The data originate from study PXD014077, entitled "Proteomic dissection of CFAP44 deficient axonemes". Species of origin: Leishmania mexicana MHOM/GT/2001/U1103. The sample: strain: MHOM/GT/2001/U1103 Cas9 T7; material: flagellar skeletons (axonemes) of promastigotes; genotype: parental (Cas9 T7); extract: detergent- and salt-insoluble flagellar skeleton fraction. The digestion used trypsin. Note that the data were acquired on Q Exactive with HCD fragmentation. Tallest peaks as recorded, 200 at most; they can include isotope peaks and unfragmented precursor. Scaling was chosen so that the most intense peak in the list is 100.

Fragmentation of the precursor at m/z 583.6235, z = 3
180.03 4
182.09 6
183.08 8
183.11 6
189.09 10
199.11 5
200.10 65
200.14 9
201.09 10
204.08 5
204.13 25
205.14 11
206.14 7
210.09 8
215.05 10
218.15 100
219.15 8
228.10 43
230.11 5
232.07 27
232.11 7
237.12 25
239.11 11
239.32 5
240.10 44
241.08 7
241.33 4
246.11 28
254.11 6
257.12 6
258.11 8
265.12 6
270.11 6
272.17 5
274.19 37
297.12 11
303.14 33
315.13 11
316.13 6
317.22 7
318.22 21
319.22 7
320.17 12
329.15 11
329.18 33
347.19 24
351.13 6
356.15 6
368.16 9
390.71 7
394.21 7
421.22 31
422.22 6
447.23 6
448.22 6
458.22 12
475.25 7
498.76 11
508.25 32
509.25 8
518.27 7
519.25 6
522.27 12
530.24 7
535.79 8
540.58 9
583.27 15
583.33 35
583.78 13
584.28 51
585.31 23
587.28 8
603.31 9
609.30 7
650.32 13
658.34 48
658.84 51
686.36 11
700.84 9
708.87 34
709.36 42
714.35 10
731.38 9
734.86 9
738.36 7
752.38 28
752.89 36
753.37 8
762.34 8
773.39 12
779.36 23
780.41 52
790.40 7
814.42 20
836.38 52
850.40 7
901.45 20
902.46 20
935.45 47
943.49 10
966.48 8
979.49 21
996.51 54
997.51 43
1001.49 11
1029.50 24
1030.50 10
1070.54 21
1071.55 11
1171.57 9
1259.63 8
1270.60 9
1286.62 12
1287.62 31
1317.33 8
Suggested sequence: SGTSTYRPPAQQQEAK - firm, 99%
Chemical formula: C73H117N23O27; Calculated monoisotopic mass: 1747.8489 Da; Organism: Leishmania mexicana; Observed mass: 1747.849 Da; Order taken from the database: S1-T3, Y6-R7, P9-Q11, A15-K16
Annotation: 218.15 [y2] | 347.19 [y3] | 475.25 [y4] | 603.31 [y5] | 996.51 [y9] | 498.76 [y9++] | 658.34 [y11++] | 708.87 [y12++] | 752.38 [y13++] | 246.11 [b3] | 850.40 [b8] | 200.14 [y2-H2O] | 329.18 [y3-H2O] | 458.22 [y4-NH3] | 979.49 [y9-NH3] | 228.10 [b3-H2O] | 315.13 [b4-H2O] | 329.15 [internal-QEA] | 394.21 [internal-PPAQ] | 421.22 [internal-TYR] | 508.25 [internal-STYR] | 518.27 [internal-TYRP] | 522.27 [internal-PPAQQ] | 650.32 [internal-PPAQQQ] | 219.15 [y2 isotope] | 422.22 [internal-TYR isotope] | 509.25 [internal-STYR isotope] | 658.84 [y11++ isotope] | 709.36 [y12++ isotope] | 752.89 [y13++ isotope] | 997.51 [y9 isotope]